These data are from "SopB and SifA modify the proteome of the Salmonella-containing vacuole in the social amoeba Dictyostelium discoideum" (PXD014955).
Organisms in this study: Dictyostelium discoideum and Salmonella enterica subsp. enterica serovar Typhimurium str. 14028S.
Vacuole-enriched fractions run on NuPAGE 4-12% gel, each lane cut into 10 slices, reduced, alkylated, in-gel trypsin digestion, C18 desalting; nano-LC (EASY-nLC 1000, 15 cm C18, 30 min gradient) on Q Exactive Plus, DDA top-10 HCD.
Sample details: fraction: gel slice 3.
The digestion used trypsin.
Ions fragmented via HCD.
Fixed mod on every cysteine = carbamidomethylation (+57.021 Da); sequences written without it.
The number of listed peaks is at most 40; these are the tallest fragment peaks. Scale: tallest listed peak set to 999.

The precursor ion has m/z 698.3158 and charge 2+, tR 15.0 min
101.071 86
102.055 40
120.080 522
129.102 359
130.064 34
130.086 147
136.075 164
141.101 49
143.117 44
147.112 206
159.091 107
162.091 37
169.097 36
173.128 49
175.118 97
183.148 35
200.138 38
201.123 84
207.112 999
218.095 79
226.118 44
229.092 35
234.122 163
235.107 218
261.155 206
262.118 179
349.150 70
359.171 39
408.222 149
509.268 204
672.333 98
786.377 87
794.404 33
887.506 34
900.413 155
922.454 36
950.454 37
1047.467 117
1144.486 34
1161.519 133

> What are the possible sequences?
1) SFNFNNYTFNK [probable]

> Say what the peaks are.
y1 = 147.112, y2 = 261.155, y3 = 408.222, y4 = 509.268, y5 = 672.333, y6 = 786.377, y7 = 900.413, y9 = 1161.519, b2 = 235.107, b3 = 349.150, y1-18 = 129.102, y1-17 = 130.086, y9-17 = 1144.486, a2 = 207.112, internal NN = 229.092, internal FN-28 = 234.122, internal FN = 262.118, immonium F = 120.080, immonium Y = 136.075

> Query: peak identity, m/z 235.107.
You are looking at b2 at m/z 235.107, which corresponds to the first 2 residues (SF), charge 1+.